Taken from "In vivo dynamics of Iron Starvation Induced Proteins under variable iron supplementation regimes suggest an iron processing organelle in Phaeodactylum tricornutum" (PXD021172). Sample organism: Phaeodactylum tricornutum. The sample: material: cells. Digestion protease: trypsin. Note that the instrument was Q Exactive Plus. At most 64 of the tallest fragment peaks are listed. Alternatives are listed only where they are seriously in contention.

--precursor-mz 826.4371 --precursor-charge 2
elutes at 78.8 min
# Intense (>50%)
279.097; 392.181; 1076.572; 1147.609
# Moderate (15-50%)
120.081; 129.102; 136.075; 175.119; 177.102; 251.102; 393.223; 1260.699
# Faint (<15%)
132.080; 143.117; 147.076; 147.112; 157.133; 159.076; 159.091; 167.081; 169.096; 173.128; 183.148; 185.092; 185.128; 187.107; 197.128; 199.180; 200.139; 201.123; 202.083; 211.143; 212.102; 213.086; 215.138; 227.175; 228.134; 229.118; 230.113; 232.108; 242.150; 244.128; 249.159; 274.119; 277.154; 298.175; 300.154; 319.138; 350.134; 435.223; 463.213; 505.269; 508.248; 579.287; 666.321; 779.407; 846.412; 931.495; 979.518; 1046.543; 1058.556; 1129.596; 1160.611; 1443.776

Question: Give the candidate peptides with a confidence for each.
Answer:
* DYLIAPSILSADFAR | firm

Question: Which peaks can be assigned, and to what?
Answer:
mz,ion
1076.572,y10
279.097,b2
392.181,b3
1147.609,y11
120.081,F immonium
251.102,a2
136.075,Y immonium
175.119,y1
1260.699,y12
393.223,y3
505.269,b4
779.407,y7
201.123,internal SI
666.321,y6
227.175,internal LI
979.518,y9
185.092,internal PS
199.180,internal LI-CO
249.159,internal YL-CO
277.154,internal YL
1058.556,y10-H2O
298.175,internal PSI
185.128,internal IA
508.248,y4
1129.596,y11-H2O
579.287,y5
169.096,internal AP
167.081,internal PS-H2O
173.128,internal SI-CO
159.076,internal SA
157.133,internal IA-CO

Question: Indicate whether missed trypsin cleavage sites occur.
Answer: No.

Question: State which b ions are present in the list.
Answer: b2, b3 and b4.

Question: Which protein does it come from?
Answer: Ribulose-phosphate 3-epimerase (Rpe, B7FRG3), residues 38 to 52.

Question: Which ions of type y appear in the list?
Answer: y1, y3, y4, y5, y6, y7, y9, y10, y11 and y12.